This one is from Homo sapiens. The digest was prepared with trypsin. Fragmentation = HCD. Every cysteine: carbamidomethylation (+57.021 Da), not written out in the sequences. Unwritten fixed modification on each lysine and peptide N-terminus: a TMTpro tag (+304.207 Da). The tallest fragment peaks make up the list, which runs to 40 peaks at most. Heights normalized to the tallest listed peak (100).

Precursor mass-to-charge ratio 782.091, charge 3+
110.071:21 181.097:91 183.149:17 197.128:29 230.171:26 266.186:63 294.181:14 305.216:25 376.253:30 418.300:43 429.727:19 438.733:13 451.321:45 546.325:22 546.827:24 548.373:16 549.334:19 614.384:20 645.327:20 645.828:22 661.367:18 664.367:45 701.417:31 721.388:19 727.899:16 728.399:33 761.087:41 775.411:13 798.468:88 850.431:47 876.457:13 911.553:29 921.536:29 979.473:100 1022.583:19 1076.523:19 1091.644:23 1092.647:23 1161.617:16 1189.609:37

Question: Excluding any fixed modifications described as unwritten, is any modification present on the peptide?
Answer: Yes: oxidation on M10.

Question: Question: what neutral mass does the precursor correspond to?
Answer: 2343.251 Da, from (m/z − 1.00728) × 3.

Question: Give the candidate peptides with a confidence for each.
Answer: LMDGEEPLPM[Oxidation]LPSYK
Estimated confidence: fairly high
Other candidates: none

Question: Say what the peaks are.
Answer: 979.473 b6, 798.468 y4, 850.431 b5, 451.321 y1, 664.367 b3, 418.300 b1, 1189.609 b8, 701.417 y3, 911.553 y5, 305.216 intact tag, 1092.647 y7-CH4SO M+1, 1091.644 y7-CH4SO, 614.384 y2, 1076.523 b7, 549.334 b2, 721.388 b4, 1161.617 a8